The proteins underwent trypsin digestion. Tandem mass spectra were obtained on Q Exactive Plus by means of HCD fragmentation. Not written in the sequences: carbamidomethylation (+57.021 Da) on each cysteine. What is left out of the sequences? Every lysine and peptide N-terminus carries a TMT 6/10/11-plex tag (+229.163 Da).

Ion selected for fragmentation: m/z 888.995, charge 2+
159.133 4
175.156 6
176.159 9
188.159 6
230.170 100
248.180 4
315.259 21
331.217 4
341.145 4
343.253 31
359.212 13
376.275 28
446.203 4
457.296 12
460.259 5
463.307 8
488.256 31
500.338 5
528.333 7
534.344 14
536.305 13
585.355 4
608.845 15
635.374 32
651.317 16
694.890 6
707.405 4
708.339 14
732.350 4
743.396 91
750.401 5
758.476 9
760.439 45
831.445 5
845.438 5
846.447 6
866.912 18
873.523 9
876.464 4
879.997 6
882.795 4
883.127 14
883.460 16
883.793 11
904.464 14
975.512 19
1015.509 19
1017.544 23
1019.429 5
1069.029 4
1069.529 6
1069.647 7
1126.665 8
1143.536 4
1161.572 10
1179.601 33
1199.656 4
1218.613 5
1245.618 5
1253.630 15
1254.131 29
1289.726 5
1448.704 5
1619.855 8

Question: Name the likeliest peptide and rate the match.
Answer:
1) EEYGPVLPEASK | 0.99

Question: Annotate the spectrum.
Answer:
230.170: whole tag
331.217: a(1)
359.212: b(1)
376.275: y(1)
460.259: a(2)
463.307: y(2)
488.256: b(2)
534.344: y(3)
651.317: b(3)
708.339: b(4)
760.439: y(5)
873.523: y(6)
876.464: a(6)
904.464: b(6)
1017.544: b(7)
1069.647: y(8)
1126.665: y(9)
1289.726: y(10)
Further peaks fit a co-eluting peptide: INAGSSSITRPGDGFPGADVCK, charge 3, m/z 888.80; its peaks: b(2) 457.296, b(3) 528.333, y(2) 536.305, b(4) 585.355, y(3) 635.374, y(4) 750.401, b(7) 846.447, y(7) 975.512, y(9) 1179.601, y(12) 1448.704